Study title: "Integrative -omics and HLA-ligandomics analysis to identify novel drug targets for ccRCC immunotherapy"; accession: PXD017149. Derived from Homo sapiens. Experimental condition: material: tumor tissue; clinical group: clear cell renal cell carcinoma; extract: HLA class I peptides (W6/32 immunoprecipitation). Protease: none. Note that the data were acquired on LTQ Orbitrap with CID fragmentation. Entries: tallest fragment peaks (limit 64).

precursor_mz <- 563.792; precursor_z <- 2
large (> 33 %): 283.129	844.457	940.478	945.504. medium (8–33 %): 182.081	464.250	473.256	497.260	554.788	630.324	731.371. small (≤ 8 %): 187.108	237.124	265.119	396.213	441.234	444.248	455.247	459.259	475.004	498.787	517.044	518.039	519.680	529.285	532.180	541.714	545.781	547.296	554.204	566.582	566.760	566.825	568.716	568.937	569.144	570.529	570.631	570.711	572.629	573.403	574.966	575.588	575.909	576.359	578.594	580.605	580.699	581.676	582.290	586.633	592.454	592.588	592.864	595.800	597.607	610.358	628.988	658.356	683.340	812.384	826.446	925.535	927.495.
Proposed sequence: SVKEWTITY
P(correct): 99%
Not ruled out: none close
PTMs: none
Elemental formula: C53H79N11O16
Theoretical neutral mass: 1125.5706 Da
Share of listed intensity explained: 71%
Cleavages seen: 7 of 8
Measured neutral mass: 1125.569 Da
Order taken from the database: S1-V2
Peak annotations: y1 at 182.081, b2 at 187.108, y2-H2O at 265.119, y2 at 283.129, y3 at 396.213, b4 at 444.248, b8-H2O++ at 464.250, b8++ at 473.256, y4 at 497.260, parent-H2O++ at 554.788, b5 at 630.324, y5 at 683.340, b6 at 731.371, y6 at 812.384, b7-H2O at 826.446, b7 at 844.457, b8-H2O at 927.495, y7 at 940.478, b8 at 945.504